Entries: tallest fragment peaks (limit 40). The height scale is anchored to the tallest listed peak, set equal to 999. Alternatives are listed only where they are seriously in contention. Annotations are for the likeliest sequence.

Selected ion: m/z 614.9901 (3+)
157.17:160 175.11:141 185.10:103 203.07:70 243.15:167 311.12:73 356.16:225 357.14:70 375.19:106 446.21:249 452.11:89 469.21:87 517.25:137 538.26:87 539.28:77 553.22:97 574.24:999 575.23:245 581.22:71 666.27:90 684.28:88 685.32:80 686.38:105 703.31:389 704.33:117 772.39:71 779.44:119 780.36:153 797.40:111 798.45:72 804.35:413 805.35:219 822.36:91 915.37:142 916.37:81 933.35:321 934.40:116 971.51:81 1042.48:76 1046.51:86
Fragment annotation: y1 (175.11), y3 (375.19), y4 (446.21), y5 (517.25), y6 (574.24), y7 (703.31), y8 (804.35), y9 (933.35), y10 (1046.51), b3 (356.16), b4 (469.21), b6 (684.28), b7 (797.40), y1-H2O (157.17), y7-NH3 (686.38), y9-H2O (915.37), b6-H2O (666.27), b7-H2O (779.44), b7-NH3 (780.36), y6 isotope (575.23), y7 isotope (704.33), b7 isotope (798.45), y8 isotope (805.35), y9-H2O isotope (916.37), y9 isotope (934.40)
Candidates, best first: {"INQLQSLIETEGAAAER": 0.99}
Modified residues: none
Chemical formula: C77H131N23O29
Theoretical neutral mass: 1841.9483 Da
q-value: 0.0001
Protein match: Methyl-accepting chemotaxis sensory transducer with GAF sensor (Tery_0715, Q118C6)
Location: 88-104
Species: Trichodesmium erythraeum

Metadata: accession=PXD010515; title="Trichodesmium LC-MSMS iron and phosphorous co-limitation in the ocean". The sample was obtained from Trichodesmium erythraeum IMS101. The sample: strain: IMS101. Protease used: trypsin. Note that the instrument was Orbitrap Fusion. Expect fragment mass errors of up to 0.5 m/z.